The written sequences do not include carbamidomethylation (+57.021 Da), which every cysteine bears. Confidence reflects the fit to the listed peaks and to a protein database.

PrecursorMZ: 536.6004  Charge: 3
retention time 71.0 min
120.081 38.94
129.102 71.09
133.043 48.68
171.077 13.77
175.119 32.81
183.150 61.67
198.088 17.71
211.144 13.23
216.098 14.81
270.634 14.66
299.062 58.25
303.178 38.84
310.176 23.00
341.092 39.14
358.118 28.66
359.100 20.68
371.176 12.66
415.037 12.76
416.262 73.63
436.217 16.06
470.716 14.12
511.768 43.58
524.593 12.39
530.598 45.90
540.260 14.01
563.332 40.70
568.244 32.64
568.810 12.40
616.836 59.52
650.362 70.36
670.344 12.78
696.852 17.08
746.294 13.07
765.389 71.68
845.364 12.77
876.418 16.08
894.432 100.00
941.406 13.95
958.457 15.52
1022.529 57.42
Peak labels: y1 +R (175.12) | y2 +Q (303.18) | y3 +L (416.26) | y4 +F (563.33) | y5 +S (650.36) | y6 +D (765.39) | y7 +E (894.43) | y8 +K (1022.53) | y8^2 (511.77) | y10^2 +PI (616.84) | y11^2 +C (696.85) | b2 +QS (216.10) | y7-18 (876.42) | b2-18 (198.09) | b3-18 (358.12) | b3-17 (359.10) | b8-17 (941.41) | b8-18^2 (470.72) | prec-18^3 (530.60) | int(PI-28) (183.15) | int(PI) (211.14) | int(CPI) (371.18) | int(PIKEDS) (670.34) | imm. F (120.08) | imm. C(cam) (133.04)
Peptide candidates:
1. QSCPIKEDSFLQR	confident, 99%
Modified residues: only the fixed ones
Calculated mass: 1606.7773 Da
Mass error: +1.3 ppm
Matched intensity: 73%
Backbone bonds with an ion: 10 of 12
Source protein: Epidermal growth factor receptor (EGFR, P00533)
Taxon: Homo sapiens
Observed mass: 1606.779 Da

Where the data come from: Organism(s): Homo sapiens. The sample: material: cells; extract: EGFR immunoprecipitate; method: AP-MS, Q Exactive. Fragmentation mode: HCD.